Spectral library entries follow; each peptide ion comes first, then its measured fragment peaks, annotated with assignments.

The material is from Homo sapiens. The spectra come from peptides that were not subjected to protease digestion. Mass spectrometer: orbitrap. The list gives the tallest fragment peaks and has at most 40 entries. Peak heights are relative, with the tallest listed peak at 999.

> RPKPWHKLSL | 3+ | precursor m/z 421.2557
-----
120.081(222)
129.103(977)
132.102(491) [y1+]
133.086(244)
136.076(260)
155.071(112)
157.109(123)
173.129(174)
201.124(175) [y2-H2O+]
219.135(235) [y2+]
226.155(130) [int PK]
254.162(326) [b2+]
266.162(181) [int HK]
271.117(108)
382.257(256) [b3+]
403.140(120)
403.176(141)
439.845(118)
479.310(100) [b4+]
517.300(95)
545.295(419)
597.374(122) [y5+]
637.395(480) [a5+]
644.369(102)
665.391(146) [b5+]
674.422(125)
757.430(181)
774.452(798) [a6+]
785.425(162) [b6-NH3+]
802.451(999) [b6+]
819.476(316)
930.544(528) [b7+]
1015.635(288) [a8+]
1025.619(458) [b8-H2O+]
1043.627(407) [b8+]
1102.656(132)
1130.650(100)
1132.694(123)
1148.670(118)
1215.751(161)
-----
Match probability: 99%

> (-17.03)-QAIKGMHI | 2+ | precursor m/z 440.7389
-----
120.081(174)
123.081(66)
129.103(999)
132.102(122) [y1+]
156.077(106)
223.157(67)
251.151(71) [y2-H2O+]
268.167(58) [a3+]
269.108(68)
269.162(628) [y2+]
271.086(105)
271.144(107)
293.164(57) [y5++]
308.118(116)
309.168(153)
317.165(69) [int KGM]
326.129(285) [int GMH]
353.197(78)
384.199(87)
422.187(81)
426.230(64)
454.224(192) [int KGMH]
457.224(411) [y4+]
463.268(246) [b5-H2O+]
472.235(116)
479.189(60)
481.278(427) [b5+]
509.285(70)
536.321(431)
567.309(95)
568.291(150) [y5-NH3+]
573.314(79)
585.319(468) [y5+]
589.298(64)
612.319(469) [b6+]
665.374(129)
721.384(731) [a7+]
736.448(184)
749.378(398) [b7+]
879.464(384)
-----
Match probability: 99%

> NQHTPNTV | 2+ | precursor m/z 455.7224
-----
129.103(999)
132.077(201)
136.062(75)
136.076(311)
155.118(100)
173.129(116)
175.119(87)
201.124(156) [y2-H2O+]
212.104(114)
219.135(292) [y2+]
226.083(99) [b2-NH3+]
226.156(150)
237.609(71)
239.115(388)
243.110(88) [b2+]
252.135(79)
313.152(75) [int TPN]
350.146(119)
362.158(176) [b3-H2O+]
363.142(98) [b3-NH3+]
377.157(85)
380.169(340) [b3+]
389.169(70)
412.218(67) [y4-H2O+]
432.200(81)
446.180(75)
447.162(108)
450.210(73) [int HTPN]
464.189(182) [b4-NH3+]
481.217(594) [b4+]
497.192(91)
516.228(87)
531.243(70)
613.236(95)
647.296(102)
674.302(108) [b6-H2O+]
692.312(170) [b6+]
713.304(70)
766.399(105)
873.374(145)
-----
Match probability: 95%

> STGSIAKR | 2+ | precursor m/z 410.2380
-----
129.103(83)
136.076(18)
143.082(169)
145.061(14) [int GS]
159.077(25) [int TG]
161.092(195) [a2+]
171.077(75) [b2-H2O+]
173.129(20)
175.119(161) [y1+]
189.087(105) [b2+]
200.140(29) [int AK]
228.099(57) [b3-H2O+]
240.135(22) [int GSI-H2O]
246.109(20) [b3+]
258.145(15) [int GSI]
261.156(17)
286.188(26) [y2-NH3+]
303.215(38) [y2+]
315.131(23) [b4-H2O+]
315.178(11)
329.183(14) [int GSIA]
333.141(12) [b4+]
357.225(36) [y3-NH3+]
361.702(15)
367.138(12)
374.252(190) [y3+]
470.309(14) [y4-NH3+]
487.336(167) [y4+]
556.359(27) [y5-H2O+]
574.369(239) [y5+]
613.379(68) [y6-H2O+]
614.364(63) [y6-NH3+]
631.390(999) [y6+]
714.429(70) [y7-H2O+]
732.438(158) [y7+]
742.420(35)
766.422(26)
783.448(14)
801.459(19)
819.478(35)
-----
Match probability: 99%

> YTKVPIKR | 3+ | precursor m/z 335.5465
-----
120.081(11)
129.103(448)
136.076(876) [imm Y]
147.044(19)
175.120(175) [y1+]
183.150(59) [int PI-CO]
185.129(15)
192.102(85)
202.087(10)
206.118(23)
210.161(17)
211.145(15) [int PI]
230.151(126) [int TK]
237.124(43) [a2+]
256.167(65)
286.188(37) [y2-NH3+]
294.183(14)
301.224(14)
303.215(123) [y2+]
311.209(47) [int TKV-H2O]
329.219(111) [int TKV]
331.167(10)
416.299(78) [y3+]
423.272(37)
464.288(12) [a4+]
474.273(14) [b4-H2O+]
492.283(43) [b4+]
495.343(10) [y4-H2O+]
496.326(54) [y4-NH3+]
513.352(999) [y4+]
595.396(13) [y5-NH3+]
612.421(322) [y5+]
740.517(34) [y6+]
841.566(32) [y7+]
959.608(19)
1478.783(14)
-----
Match probability: 99%

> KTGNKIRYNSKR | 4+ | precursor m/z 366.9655
-----
129.103(999)
136.076(76) [imm Y]
140.144(92)
175.119(357) [y1+]
183.113(101)
187.108(158)
211.120(63)
226.119(54)
226.156(112)
259.166(59)
309.156(108)
315.178(51)
375.200(60)
413.226(55)
476.247(73)
528.326(60)
732.597(62)
823.454(91) [y6+]
866.503(57)
871.476(298)
883.525(284)
896.510(75)
919.516(68) [y7-NH3+]
924.509(57)
936.540(279) [y7+]
1010.553(62)
1013.554(53)
1043.564(57)
1047.608(61) [y8-NH3+]
1064.635(190) [y8+]
1074.618(52)
1080.686(58)
1098.615(826)
1161.651(60) [y9-NH3+]
1178.677(168) [y9+]
1218.673(191) [y10-NH3+]
1235.712(322)
1301.711(80)
1319.725(121) [y11-NH3+]
1336.748(146) [y11+]
-----
Match probability: 99%